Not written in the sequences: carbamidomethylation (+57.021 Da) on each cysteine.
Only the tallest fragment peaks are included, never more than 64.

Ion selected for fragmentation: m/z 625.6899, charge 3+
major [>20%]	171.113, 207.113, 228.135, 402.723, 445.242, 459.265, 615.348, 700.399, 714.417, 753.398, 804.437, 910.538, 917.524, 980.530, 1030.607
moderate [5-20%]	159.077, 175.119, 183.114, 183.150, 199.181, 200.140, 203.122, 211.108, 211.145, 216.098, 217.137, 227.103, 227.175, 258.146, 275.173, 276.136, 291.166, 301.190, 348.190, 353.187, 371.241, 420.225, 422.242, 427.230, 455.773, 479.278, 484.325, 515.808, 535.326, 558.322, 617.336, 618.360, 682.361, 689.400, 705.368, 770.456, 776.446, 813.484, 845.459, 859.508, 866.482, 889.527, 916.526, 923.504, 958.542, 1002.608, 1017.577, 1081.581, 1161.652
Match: RPPQPEVILMVGLPGSGK
Conf.: confident, 99%
Modifications: none
Chemical formula: C84H143N23O23S
Mass error: +1.6 ppm
Bonds covered: 11 of 17
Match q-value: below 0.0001
Organism: Bombyx mori
Observed mass: 1874.048 Da
Labelled peaks:
- 291.166: y3
- 348.190: y4
- 445.242: y5
- 558.322: y6
- 615.348: y7
- 714.417: y8
- 845.459: y9
- 958.542: y10
- 479.278: b4
- 705.368: b6
- 353.187: b6^2
- 804.437: b7
- 402.723: b7^2
- 917.524: b8
- 459.265: b8^2
- 1030.607: b9
- 515.808: b9^2
- 1161.652: b10
- 427.230: y5-18
- 776.446: a7
- 889.527: a8
- 1002.608: a9
- 420.225: internal PPQP
Another precursor seems to contribute: GLTGGIAM[+15.9949]LFQK, 2+, precursor 626.35. Ions: b2 171.113, y2 275.173, y3 422.242, y4 535.326, y5 682.361, y6 753.398, y7 866.482, y8 923.504, y9 980.530, y10 1081.581

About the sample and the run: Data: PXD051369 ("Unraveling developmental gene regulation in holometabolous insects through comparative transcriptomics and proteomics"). Biological source: Bombyx mori. Recorded for this sample: material: whole animal; time: pupa, day 3 post-pupation; stage: pupa. Cleaved with trypsin. Instrument and fragmentation method: Orbitrap Exploris 480, HCD.